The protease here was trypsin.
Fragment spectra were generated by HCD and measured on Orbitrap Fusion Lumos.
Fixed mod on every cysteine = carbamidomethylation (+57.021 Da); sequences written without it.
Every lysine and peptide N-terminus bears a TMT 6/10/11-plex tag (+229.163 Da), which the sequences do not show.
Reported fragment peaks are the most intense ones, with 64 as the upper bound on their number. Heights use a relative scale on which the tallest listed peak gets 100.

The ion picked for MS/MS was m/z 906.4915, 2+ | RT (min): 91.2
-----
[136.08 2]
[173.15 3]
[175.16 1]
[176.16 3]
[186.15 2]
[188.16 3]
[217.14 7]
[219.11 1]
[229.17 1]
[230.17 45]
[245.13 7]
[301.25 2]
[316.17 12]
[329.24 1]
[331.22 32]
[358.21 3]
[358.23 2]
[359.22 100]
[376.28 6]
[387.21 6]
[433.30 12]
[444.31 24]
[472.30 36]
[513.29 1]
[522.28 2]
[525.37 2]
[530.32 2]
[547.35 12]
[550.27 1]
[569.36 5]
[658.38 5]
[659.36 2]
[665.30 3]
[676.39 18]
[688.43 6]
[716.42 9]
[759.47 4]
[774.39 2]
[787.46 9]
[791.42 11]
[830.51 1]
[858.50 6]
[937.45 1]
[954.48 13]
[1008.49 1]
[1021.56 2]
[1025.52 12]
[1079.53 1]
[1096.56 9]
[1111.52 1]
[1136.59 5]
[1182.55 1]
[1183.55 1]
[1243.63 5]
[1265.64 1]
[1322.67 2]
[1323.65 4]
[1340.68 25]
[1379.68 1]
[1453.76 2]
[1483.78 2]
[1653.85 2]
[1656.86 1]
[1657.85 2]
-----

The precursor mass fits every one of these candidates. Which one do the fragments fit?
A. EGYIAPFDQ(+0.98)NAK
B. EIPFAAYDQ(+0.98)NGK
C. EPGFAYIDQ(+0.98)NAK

EIPFAAYDQ(+0.98)NGK (B). b and y ions matched to peaks: 3 for A, 21 for B and 4 for C.

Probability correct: 99%
Matched peaks: 359.22 = b1, 230.17 = whole tag, 472.30 = b2, 331.22 = a1, 1340.68 = y10, 444.31 = a2, 676.39 = y4, 954.48 = y6, 433.30 = y2, 547.35 = y3, 1025.52 = y7, 316.17 = int. PFA, 791.42 = y5, 1096.56 = y8, 716.42 = b4, 787.46 = b5, 217.14 = int. PF-CO, 245.13 = int. PF, 376.28 = y1, 387.21 = int. PFAA, 858.50 = b6, 688.43 = a4, 569.36 = b3, 658.38 = y4-H2O, 1136.59 = b8, 1243.63 = y9, 1323.65 = y10-NH3, 759.47 = a5, 665.30 = int. PFAAYD, 358.21 = int. IPF, 659.36 = y4-NH3, 1453.76 = y11, 530.32 = y3-NH3, 1322.67 = y10-H2O, 1021.56 = b7, 136.08 = Imm-Y, 774.39 = y5-NH3, 550.27 = int. PFAAY, 1008.49 = y7-NH3, 1079.53 = y8-NH3, 830.51 = a6, 937.45 = y6-NH3, 1265.64 = b9, 219.11 = int. FA, 1379.68 = b10